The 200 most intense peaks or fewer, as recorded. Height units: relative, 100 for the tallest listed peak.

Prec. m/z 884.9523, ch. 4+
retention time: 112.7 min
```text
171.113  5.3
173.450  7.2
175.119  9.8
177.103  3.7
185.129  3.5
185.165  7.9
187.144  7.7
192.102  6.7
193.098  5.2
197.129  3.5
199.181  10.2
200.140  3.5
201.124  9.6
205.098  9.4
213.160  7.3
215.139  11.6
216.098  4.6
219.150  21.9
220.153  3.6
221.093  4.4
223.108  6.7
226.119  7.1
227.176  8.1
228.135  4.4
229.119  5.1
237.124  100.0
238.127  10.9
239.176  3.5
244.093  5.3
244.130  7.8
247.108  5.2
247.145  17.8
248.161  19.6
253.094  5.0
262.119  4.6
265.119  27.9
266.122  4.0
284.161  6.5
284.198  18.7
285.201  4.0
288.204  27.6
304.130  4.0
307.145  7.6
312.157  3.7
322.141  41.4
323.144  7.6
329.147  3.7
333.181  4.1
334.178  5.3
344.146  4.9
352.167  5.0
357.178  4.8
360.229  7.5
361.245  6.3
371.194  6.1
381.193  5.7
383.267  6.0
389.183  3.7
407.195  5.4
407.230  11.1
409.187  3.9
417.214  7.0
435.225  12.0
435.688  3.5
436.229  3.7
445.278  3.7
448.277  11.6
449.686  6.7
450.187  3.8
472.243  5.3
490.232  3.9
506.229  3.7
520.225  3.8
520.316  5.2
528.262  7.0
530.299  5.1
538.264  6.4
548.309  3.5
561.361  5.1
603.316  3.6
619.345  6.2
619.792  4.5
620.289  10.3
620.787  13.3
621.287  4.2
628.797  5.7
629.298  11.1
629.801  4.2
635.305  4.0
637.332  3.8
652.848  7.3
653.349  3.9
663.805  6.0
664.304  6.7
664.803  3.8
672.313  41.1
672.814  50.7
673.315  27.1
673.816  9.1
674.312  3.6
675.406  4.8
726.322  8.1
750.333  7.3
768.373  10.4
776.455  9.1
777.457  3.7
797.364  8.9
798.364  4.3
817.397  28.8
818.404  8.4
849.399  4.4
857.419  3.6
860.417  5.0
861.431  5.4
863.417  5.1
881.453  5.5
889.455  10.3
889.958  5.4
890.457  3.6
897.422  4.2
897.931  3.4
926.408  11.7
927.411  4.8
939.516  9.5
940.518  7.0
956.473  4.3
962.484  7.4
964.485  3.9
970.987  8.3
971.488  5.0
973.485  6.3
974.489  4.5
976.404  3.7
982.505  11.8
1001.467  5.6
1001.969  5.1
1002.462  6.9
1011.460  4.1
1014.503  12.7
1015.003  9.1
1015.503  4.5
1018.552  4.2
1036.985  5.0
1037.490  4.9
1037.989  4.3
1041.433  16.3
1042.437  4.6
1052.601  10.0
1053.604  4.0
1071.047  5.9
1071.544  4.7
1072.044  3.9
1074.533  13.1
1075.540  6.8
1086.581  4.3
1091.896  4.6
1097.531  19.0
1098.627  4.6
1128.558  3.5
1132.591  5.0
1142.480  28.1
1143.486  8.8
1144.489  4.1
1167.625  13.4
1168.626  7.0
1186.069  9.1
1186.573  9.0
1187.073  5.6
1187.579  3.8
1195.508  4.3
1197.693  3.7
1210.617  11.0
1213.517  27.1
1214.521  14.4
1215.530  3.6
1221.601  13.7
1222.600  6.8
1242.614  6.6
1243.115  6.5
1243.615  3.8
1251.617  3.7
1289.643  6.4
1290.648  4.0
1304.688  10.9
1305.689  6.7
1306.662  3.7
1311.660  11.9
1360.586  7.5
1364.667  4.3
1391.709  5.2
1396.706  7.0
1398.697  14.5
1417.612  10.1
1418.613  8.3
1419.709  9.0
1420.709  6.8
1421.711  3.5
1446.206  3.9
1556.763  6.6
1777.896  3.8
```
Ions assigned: 248.161 y2+ +TK, 361.245 y3+ +L, 448.277 y4+ +S, 561.361 y5+ +L, 675.406 y6+ +N, 776.455 y7+ +T, 939.516 y8+ +Y, 1052.601 y9+ +L, 1167.625 y10+ +D, 1304.688 y11+ +H, 652.848 y11++, 1419.709 y12+ +D, 1777.896 y16+, 889.455 y16++, 970.987 y17++ +Y, 1014.503 y18++ +S, 1071.047 y19++ +I, 1128.558 y20++ +D, 1186.069 y21++ +D, 1242.614 y22++ +I, 1306.662 y23++ +K, 265.119 b2+ +TY, 322.141 b3+ +G, 435.225 b4+ +L, 548.309 b5+ +L, 1396.706 b12+, 247.108 b2-H2O+, 304.130 b3-H2O+, 417.214 b4-H2O+, 530.299 b5-H2O+, 237.124 a2+, 407.230 a4+, 520.316 a5+, 284.198 internal GLL, 334.178 internal YGL, 344.146 internal IDD, 383.267 internal GLLV, 407.195 internal YDK, 472.243 internal DKID, 238.127 a2+ 13C, 266.122 b2+ 13C, 285.201 internal GLL 13C, 323.144 b3+ 13C, 436.229 b4+ 13C, 653.349 y11++ 13C, 777.457 y7+ 13C, 889.958 y16++ 13C, 890.457 y16++ 13C2, 940.518 y8+ 13C, 971.488 y17++ 13C, 1015.003 y18++ 13C, 1015.503 y18++ 13C2, 1053.604 y9+ 13C, 1071.544 y19++ 13C, 1072.044 y19++ 13C2, 1168.626 y10+ 13C, 1186.573 y21++ 13C, 1187.073 y21++ 13C2, 1187.579 y21++ 13C3, 1243.115 y22++ 13C, 1243.615 y22++ 13C2, 1305.689 y11+ 13C, 1420.709 y12+ 13C, 1421.711 y12+ 13C2
Likeliest peptide: TYGLLVYDKIDDISYGSTIDHDLYTNLSLTK (confidence 99%)
Modified residues: none
Calculated monoisotopic mass: 3535.7610 Da
Bonds covered: 23 of 30
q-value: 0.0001
Protein: Organic solvent tolerance protein OstA (HMPREF0397_0253, D5RAL8)
Location: 395-425
Species: Fusobacterium nucleatum
Stretches of unproven order: T1-Y2, V6-D8, G16-I19, T30-K31

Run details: Source organism: Fusobacterium nucleatum subsp. nucleatum ATCC 23726. Sample details: strain: ATCC 23726; material: cells; genome: NZ_CP028109.1. The proteins had been digested by trypsin. Instrument = Orbitrap Fusion; fragmentation = HCD.